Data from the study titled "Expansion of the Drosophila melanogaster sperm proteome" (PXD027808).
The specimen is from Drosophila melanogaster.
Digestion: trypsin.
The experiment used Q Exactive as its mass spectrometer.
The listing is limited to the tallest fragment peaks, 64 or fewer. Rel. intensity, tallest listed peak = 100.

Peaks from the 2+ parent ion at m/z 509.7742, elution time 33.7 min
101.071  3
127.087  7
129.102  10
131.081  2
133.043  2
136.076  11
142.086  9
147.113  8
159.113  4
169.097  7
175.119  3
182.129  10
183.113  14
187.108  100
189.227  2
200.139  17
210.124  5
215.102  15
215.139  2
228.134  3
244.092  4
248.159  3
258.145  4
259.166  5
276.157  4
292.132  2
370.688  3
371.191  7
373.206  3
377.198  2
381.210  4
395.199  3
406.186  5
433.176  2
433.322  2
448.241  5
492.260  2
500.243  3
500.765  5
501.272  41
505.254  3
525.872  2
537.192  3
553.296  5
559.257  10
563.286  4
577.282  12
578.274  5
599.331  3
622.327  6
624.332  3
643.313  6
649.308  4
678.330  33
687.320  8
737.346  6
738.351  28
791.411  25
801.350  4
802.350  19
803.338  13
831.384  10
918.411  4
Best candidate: QVITEATEK (0.99)
Precursor mass error: -0.4 ppm; Matched intensity: 26%; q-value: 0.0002; Precursor neutral mass: 1017.534 Da; Residues the ladder does not order: Q1-V2
Assigned peaks:
- 101.071: a1
- 129.102: y1-18
- 147.113: y1
- 200.139: a2
- 210.124: b2-18
- 228.134: b2
- 258.145: y2-18
- 276.157: y2
- 377.198: y3
- 448.241: y4
- 500.765: precursor-18^2+
- 553.296: b5-18
- 577.282: y5
- 624.332: b6-18
- 678.330: y6
- 791.411: y7